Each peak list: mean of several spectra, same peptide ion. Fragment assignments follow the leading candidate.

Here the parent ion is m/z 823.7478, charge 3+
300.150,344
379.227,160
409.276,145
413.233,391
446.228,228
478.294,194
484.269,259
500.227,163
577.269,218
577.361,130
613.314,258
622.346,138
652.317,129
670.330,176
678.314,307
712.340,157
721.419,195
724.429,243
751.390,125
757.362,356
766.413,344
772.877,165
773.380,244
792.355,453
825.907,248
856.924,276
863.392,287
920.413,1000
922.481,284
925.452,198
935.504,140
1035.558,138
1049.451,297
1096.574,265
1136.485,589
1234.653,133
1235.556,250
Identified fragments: 446.228 (y4); 577.269 (y5 +M); 678.314 (y6 +T); 792.355 (y7 +N); 863.392 (y8 +A); 920.413 (y9 +G); 1049.451 (y10 +E); 1136.485 (y11 +S); 1235.556 (y12 +V); 772.877 (y15++ +PIV); 856.924 (y17++ +PA); 300.150 (b3 +DAI); 413.233 (b4 +L); 484.269 (b5 +A); 613.314 (b6 +E); 670.330 (b7 +G); 757.362 (b8 +S); 925.452 (b10 +PA); 1234.653 (b13 +PIV); 652.317 (b7-H2O); 379.227 (internal-PAPI); 409.276 (internal-PIVV); 478.294 (internal-PAPIV); 577.361 (internal-PAPIVV); 773.380 (y15++ 13C)
Interpretation: DAILAEGSPAPIVVSEGANTMDVGR (confident, 99%)
Modified residues: none; Intensity explained: 75%; Cleavages seen: 16 of 24; Order not shown by the fragments: D1-I3, P9-A10, P11-V13, D22-R25

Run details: In terms of species, the sample is from Zea mays. Tandem mass spectra were obtained by CID.